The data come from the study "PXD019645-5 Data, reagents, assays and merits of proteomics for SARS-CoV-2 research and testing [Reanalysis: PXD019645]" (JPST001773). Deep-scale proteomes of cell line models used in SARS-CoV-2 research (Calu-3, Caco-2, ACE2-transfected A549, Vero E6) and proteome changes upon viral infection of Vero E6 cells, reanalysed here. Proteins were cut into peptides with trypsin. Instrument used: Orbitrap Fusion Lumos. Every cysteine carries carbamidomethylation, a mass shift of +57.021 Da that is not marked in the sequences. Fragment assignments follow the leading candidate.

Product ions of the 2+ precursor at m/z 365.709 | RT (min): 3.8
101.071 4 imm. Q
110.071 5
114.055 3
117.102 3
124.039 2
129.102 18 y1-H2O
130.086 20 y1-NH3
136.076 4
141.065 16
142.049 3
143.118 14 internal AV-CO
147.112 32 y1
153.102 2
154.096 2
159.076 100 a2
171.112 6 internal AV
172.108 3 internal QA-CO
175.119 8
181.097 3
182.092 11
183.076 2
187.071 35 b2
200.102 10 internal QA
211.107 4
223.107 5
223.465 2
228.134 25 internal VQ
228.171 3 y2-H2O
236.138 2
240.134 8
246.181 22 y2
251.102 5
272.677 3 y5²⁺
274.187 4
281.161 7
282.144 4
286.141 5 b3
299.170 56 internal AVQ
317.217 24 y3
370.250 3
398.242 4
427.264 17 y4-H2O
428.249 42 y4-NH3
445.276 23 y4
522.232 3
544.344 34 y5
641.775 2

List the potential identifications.
DAVQAVK (0.95)